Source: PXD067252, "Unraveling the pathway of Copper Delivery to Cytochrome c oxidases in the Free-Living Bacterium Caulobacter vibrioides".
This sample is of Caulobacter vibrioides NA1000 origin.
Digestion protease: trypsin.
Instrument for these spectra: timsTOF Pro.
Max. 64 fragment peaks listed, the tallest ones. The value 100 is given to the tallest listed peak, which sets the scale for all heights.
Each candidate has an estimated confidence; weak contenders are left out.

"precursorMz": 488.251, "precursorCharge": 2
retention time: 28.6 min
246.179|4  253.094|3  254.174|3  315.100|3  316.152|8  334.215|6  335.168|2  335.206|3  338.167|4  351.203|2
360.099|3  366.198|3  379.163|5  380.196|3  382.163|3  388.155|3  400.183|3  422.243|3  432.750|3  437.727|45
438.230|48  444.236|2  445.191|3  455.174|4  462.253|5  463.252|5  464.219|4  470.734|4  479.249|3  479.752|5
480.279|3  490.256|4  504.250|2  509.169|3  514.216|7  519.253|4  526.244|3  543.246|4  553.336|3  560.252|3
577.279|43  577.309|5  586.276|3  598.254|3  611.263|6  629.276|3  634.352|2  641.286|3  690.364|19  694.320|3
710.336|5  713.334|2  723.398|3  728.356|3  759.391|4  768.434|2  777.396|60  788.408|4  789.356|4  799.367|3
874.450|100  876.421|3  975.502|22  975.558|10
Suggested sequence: TPSIDESVK (0.99)
Modifications: none
Elemental formula: C41H70N10O17
Calculated mass: 974.4920 Da
Observed mass: 974.487 Da
Termini: one end was not made by the enzyme
Order taken from the database: E6-S7, V8-K9
Peak labels:
| m/z | ion |
|---|---|
| 246.179 | y2 |
| 380.196 | y7-H2O^2 |
| 437.727 | y8^2 |
| 438.230 | y8^2 M+1 |
| 445.191 | internal SIDE |
| 462.253 | y4 |
| 479.249 | p-H2O^2 |
| 560.252 | y5-NH3 |
| 577.279 | y5 |
| 629.276 | internal PSIDES |
| 690.364 | y6 |
| 759.391 | y7-H2O |
| 777.396 | y7 |
| 874.450 | y8 |